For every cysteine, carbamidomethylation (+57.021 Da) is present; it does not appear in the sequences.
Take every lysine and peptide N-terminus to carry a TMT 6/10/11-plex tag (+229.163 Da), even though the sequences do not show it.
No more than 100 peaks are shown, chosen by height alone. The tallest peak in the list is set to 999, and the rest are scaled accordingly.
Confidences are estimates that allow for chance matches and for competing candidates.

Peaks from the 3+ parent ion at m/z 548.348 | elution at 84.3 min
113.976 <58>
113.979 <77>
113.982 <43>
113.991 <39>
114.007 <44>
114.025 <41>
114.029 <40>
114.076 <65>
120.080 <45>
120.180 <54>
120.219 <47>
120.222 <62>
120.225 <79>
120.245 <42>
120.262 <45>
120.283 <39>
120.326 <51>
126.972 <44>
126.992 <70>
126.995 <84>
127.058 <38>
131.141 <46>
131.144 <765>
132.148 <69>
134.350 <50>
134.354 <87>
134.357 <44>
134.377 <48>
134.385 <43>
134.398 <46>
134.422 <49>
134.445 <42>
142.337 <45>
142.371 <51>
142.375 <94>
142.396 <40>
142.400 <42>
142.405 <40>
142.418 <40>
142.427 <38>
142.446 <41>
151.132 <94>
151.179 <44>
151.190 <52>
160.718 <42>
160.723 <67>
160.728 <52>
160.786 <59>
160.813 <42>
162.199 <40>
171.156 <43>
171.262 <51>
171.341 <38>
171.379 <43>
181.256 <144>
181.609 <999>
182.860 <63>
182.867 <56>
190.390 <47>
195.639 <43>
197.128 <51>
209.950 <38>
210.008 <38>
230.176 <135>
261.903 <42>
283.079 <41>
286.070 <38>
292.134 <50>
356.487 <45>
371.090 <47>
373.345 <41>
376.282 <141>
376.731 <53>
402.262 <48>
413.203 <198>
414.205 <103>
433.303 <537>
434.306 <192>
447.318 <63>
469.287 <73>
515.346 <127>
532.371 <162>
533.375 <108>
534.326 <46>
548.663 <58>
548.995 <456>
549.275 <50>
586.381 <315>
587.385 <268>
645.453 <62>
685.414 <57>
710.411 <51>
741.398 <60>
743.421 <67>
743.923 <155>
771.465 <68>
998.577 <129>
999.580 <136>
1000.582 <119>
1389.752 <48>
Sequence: ATLAPSLDLVGK, 0.99
Modifications: only the fixed ones | Chemical formula: C69[13C]8H133N15[15N]2O21 | Calculated mass: 1642.0071 Da | Share of listed intensity explained: 32% | Bonds covered: 7 of 11 | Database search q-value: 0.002 | Protein: Alkyl hydroperoxide reductase C (ahpC, P0AE10) | Position in protein: 175-186 | Taxon: Escherichia coli | Precursor neutral mass: 1642.022 Da | Peptide ends: one end was not made by the enzyme | Stretches of unproven order: A1-T2, P5-D8
Peak annotations: {"131.141": "tag reporter", "131.144": "tag reporter", "132.148": "tag reporter iso1", "376.282": "y1", "402.262": "b2", "433.303": "y2", "434.306": "y2 iso1", "515.346": "b3", "532.371": "y3", "533.375": "y3 iso1", "586.381": "b4", "645.453": "y4", "998.577": "b8", "999.580": "b8 iso1", "1000.582": "b8 iso2"}

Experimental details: Taxonomy: Escherichia coli. The sample: strain: DH5-alpha; material: cell lysate digest; medium: LB broth. Proteins were cut into peptides with trypsin. Instrument = Orbitrap Fusion; fragmentation = HCD.